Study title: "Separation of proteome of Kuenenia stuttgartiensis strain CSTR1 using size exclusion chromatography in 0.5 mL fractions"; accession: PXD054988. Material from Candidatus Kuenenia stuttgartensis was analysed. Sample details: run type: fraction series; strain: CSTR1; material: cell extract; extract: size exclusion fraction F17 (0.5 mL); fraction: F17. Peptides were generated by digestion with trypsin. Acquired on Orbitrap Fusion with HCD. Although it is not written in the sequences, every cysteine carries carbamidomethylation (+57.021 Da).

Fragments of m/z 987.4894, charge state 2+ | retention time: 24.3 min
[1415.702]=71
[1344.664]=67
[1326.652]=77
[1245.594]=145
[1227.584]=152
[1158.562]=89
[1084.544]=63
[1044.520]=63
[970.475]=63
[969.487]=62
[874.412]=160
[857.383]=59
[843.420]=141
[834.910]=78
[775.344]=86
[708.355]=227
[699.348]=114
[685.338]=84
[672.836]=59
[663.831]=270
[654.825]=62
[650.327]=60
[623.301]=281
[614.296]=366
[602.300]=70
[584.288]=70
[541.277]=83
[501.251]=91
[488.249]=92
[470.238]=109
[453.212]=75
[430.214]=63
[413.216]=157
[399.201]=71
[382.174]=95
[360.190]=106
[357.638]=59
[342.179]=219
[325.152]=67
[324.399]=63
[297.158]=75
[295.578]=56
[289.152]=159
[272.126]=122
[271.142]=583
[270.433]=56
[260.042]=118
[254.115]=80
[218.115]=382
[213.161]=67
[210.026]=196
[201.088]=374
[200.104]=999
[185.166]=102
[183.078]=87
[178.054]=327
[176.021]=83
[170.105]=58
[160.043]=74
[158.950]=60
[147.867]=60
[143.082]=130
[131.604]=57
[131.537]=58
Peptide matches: {"IVGCATTGNLGNSVAAQAAQA": "almost certain, 99%"}
PTMs: only the fixed ones; Monoisotopic mass: 1972.9636 Da; Mass error: +0.3 ppm; Explained intensity: 53%; Bonds covered: 14 of 20; Source protein: Threonine synthase (thrC, Q1PUL7)
Ions assigned:
ion	m/z
a2	185.17
y2-H2O	200.10
y2-NH3	201.09
b2	213.16
y2	218.12
y3-H2O	271.14
y3-NH3	272.13
y3	289.15
y4-H2O	342.18
y4	360.19
internal NLGN	399.20
b4	430.21
y5	488.25
b5	501.25
b6-H2O	584.29
b6	602.30
b7-H2O	685.34
b9-NH3	857.38
b9	874.41
b10-H2O	969.49
b10-NH3	970.48
b11	1044.52
b12	1158.56
b13-H2O	1227.58
b13	1245.59
b14-H2O	1326.65
b14	1344.66
b15	1415.70